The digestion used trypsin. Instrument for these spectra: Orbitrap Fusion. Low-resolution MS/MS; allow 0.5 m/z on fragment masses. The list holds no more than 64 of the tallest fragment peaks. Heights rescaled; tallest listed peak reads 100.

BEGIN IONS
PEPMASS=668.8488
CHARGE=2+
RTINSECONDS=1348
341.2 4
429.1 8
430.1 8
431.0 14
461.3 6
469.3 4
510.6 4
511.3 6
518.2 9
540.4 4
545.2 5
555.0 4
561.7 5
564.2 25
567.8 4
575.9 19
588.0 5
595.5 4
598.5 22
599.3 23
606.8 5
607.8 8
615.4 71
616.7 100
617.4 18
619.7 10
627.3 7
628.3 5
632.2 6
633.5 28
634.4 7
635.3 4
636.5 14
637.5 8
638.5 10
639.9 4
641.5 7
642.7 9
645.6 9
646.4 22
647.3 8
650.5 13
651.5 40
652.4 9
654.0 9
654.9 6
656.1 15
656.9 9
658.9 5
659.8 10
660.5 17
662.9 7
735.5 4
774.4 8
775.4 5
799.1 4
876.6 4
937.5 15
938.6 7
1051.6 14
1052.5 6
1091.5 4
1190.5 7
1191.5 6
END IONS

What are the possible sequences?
{"VSVNYQQGSQVK": "high, 99%"}

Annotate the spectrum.
461.3 y4 | 469.3 y8^2 | 518.2 y5 | 545.2 b5-H2O | 575.9 y10^2 | 619.7 y11^2 | 646.4 y6 | 647.3 y6 M+1 | 659.8 prec-H2O^2 | 774.4 y7 | 775.4 y7 M+1 | 876.6 b8 | 937.5 y8 | 938.6 y8 M+1 | 1051.6 y9 | 1052.5 y9 M+1 | 1091.5 b10 | 1190.5 b11 | 1191.5 b11 M+1